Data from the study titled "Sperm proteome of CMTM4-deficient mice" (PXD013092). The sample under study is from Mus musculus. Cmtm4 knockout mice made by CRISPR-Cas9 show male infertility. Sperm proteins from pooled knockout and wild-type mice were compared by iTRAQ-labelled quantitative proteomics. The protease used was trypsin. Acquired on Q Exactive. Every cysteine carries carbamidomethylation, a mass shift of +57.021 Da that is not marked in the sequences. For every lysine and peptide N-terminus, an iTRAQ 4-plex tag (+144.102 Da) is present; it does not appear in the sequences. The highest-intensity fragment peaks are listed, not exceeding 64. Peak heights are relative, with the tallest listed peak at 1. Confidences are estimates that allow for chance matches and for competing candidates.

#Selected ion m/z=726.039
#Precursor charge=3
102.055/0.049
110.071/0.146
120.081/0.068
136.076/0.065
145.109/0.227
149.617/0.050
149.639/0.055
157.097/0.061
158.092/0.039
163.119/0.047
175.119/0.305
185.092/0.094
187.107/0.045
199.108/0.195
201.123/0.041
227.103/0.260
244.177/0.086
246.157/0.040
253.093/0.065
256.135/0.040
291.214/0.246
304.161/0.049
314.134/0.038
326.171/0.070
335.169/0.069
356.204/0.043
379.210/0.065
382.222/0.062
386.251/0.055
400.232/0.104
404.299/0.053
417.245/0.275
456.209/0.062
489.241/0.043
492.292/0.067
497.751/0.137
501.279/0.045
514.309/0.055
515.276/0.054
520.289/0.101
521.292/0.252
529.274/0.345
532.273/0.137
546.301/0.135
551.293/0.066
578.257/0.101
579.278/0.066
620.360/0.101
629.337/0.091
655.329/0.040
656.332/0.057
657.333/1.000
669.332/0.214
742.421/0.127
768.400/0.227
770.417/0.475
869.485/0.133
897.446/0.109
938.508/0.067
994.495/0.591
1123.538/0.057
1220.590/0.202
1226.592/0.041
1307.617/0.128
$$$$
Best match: GPTEQLVSPEPEVHDIER
Match confidence: high
Competing matches: none close
Mods: only the fixed ones; Formula: C91[13C]3H150N25[15N]O33; Explained intensity: 76%; Bonds covered: 15 of 17; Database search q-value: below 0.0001; Observed mass: 2175.095 Da; Order taken from the database: G1-T3
Explained peaks: 102.055: Imm-E, 110.071: Imm-H, 145.109: whole tag, 157.097: internal-SP-CO, 158.092: y(1)-NH3, 175.119: y(1), 185.092: internal-SP, 187.107: internal-VS, 199.108: internal-PT, 227.103: internal-PE, 253.093: internal-HD, 304.161: y(2), 314.134: internal-SPE, 326.171: internal-PEV, 335.169: y(5)^2, 382.222: b(3)-H2O, 400.232: b(3), 417.245: y(3), 456.209: internal-PTEQ, 489.241: y(8)-NH3^2, 497.751: y(8)^2, 501.279: a(4), 529.274: b(4), 532.273: y(4), 578.257: internal-PEVHD, 629.337: a(5), 657.333: b(5), 669.332: y(5), 742.421: a(6), 768.400: y(6), 770.417: b(6), 869.485: b(7), 897.446: y(7), 938.508: b(8)-H2O, 994.495: y(8), 1123.538: y(9), 1220.590: y(10), 1307.617: y(11)